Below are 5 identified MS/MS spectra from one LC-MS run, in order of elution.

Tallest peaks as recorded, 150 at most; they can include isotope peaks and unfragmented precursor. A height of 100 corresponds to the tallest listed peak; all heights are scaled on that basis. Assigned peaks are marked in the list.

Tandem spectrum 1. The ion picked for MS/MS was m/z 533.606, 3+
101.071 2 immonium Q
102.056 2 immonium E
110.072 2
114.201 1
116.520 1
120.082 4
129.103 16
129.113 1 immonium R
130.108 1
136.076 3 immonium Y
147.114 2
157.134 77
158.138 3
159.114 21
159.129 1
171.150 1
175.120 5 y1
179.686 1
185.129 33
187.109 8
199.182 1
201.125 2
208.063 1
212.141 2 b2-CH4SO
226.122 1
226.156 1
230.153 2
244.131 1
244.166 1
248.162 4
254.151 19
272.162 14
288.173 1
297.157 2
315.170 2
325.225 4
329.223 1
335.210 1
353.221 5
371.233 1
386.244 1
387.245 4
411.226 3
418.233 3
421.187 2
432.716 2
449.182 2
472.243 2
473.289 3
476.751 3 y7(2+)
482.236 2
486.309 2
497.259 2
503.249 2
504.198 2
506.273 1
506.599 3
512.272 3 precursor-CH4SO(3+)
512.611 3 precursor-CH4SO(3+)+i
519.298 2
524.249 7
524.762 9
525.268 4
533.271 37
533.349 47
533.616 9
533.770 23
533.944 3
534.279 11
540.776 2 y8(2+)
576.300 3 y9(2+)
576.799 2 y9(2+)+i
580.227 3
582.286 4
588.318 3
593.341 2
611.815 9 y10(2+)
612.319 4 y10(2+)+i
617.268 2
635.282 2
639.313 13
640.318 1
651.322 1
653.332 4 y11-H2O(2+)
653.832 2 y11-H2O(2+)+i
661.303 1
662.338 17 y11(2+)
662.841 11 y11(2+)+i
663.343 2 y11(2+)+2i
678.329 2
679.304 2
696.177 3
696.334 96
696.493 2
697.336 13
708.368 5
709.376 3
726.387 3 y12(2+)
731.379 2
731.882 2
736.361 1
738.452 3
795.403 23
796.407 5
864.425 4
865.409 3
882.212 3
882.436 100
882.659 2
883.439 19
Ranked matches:
1. M[+15.9949]KTAAQYEESLRR (prob. 0.90)
Backbone bonds with an ion: 7 of 12
Organism: Acididesulfobacillus acetoxydans
Probably co-isolated: AISVGGGNYTK (2+), giving 147.11 is y1 | 185.13 is b2 | 248.16 is y2 | 272.16 is b3 | 371.23 is b4 | 411.23 is y3 | 525.27 is y4 | 582.29 is y5 | 639.31 is y6 | 696.33 is y7 | 795.40 is y8 | 882.44 is y9

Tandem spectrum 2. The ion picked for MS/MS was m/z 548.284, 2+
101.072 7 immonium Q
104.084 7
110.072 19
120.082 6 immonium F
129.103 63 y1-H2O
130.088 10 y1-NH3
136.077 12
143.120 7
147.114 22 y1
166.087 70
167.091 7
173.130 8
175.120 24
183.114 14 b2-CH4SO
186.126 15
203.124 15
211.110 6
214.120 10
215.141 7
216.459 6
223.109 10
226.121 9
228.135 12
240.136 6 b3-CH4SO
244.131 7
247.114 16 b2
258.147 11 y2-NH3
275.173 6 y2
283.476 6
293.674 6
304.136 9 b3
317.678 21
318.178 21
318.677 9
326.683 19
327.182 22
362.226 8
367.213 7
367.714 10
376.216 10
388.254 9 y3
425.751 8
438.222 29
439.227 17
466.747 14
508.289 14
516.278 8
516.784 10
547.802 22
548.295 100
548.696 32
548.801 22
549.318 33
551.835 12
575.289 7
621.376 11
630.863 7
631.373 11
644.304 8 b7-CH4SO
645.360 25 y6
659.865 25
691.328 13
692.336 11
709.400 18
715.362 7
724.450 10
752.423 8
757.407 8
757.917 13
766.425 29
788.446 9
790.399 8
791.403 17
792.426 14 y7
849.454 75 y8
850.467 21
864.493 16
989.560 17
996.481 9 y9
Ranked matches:
1. VM[+15.9949]GFGAEIQK (prob. 0.99)
Backbone bonds with an ion: 7 of 9
Organism: Acididesulfobacillus acetoxydans

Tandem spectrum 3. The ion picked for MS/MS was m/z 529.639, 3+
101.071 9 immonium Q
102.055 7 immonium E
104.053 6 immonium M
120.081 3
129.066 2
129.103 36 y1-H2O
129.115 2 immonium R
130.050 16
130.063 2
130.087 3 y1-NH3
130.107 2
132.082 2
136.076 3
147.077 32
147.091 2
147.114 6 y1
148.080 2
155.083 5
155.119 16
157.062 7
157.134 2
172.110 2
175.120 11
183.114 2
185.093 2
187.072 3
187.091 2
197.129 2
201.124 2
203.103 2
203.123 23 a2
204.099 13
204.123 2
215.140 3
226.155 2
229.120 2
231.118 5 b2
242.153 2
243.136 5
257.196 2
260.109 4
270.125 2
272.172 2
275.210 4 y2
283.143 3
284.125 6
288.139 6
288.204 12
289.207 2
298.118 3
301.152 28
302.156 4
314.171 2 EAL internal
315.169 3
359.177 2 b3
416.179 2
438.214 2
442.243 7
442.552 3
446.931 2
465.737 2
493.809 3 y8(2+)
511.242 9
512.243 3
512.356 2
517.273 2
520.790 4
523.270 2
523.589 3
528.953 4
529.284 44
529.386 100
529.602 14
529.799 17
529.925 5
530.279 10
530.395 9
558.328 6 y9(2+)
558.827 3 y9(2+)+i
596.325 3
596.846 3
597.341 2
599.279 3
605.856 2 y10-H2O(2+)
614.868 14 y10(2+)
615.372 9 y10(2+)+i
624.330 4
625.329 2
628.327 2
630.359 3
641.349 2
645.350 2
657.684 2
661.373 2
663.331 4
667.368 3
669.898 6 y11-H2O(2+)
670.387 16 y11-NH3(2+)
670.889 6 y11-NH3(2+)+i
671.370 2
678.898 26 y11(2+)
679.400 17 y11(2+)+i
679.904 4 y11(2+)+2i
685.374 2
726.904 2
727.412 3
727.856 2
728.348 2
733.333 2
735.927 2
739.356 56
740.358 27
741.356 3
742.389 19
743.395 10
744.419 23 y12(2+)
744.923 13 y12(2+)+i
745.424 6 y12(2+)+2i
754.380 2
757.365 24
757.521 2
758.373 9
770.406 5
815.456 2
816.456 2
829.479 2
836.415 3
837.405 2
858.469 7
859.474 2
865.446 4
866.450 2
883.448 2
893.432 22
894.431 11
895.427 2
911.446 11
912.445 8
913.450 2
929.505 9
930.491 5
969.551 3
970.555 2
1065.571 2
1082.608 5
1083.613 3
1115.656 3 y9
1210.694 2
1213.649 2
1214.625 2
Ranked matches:
1. VMQLEIEREALKK (prob. 0.99)
Backbone bonds with an ion: 7 of 12
Organism: Acididesulfobacillus acetoxydans
Probably co-isolated: EWGRLDPGQ (2+), giving 147.08 is y1 | 204.10 is y2 | 301.15 is y3 | 416.18 is y4 | 742.39 is y7 | 757.37 is b6 | 911.45 is b8

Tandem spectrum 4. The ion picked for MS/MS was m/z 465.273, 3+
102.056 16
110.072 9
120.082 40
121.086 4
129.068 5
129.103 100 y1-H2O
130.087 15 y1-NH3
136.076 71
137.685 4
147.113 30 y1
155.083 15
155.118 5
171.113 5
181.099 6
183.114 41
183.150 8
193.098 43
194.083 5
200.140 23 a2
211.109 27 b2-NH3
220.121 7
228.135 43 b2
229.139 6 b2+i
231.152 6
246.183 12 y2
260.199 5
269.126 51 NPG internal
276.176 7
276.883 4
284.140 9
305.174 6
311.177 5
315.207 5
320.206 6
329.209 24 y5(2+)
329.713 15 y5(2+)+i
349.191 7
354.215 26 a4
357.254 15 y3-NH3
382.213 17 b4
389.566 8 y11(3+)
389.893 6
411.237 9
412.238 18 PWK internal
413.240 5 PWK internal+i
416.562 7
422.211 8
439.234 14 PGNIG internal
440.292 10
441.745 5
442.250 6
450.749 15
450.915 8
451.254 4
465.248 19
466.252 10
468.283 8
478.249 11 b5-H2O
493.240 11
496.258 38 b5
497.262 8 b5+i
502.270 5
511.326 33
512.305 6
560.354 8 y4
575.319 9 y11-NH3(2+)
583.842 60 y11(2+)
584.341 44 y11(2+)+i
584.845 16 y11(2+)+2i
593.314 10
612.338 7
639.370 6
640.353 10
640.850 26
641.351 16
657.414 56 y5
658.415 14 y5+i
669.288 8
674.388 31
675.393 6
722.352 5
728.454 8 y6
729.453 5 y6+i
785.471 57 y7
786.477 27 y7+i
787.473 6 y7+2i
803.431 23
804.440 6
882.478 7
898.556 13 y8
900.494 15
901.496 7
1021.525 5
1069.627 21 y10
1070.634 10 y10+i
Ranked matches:
1. LNPGNIGAPWKVK (prob. 0.99)
Backbone bonds with an ion: 10 of 12
Organism: Acididesulfobacillus acetoxydans

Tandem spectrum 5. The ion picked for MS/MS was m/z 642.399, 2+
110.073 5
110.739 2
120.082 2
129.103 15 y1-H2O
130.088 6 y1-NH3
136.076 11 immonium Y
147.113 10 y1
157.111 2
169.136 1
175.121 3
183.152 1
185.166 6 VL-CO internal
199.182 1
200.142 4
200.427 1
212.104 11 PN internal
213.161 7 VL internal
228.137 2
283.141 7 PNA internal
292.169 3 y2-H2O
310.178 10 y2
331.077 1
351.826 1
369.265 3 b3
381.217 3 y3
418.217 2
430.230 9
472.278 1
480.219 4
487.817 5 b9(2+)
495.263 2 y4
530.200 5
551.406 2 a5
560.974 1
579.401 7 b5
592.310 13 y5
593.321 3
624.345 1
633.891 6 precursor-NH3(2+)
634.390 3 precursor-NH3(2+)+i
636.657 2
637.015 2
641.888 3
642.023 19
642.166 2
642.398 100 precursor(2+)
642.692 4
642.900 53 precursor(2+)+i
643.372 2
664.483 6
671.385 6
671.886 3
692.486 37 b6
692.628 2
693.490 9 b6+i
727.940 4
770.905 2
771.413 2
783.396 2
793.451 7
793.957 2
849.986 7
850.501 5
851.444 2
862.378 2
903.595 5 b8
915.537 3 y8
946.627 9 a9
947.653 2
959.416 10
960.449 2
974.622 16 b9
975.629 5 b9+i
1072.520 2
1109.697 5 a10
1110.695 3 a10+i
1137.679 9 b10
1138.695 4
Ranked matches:
1. RVLPILPNAYK (prob. 0.99)
Backbone bonds with an ion: 7 of 10
Organism: Acididesulfobacillus acetoxydans

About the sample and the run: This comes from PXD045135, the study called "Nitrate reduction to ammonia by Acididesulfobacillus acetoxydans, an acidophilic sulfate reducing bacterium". The sample material stems from Acididesulfobacillus acetoxydans. Sample conditions: strain: DSM 29876; material: cells; medium: anoxic basal medium with glycerol and yeast extract; time: mid-exponential phase; treatment: sulfate as electron acceptor (20 mM sulfate). Proteins were digested with trypsin. MS instrument: Orbitrap Exploris 480 | fragmentation: HCD.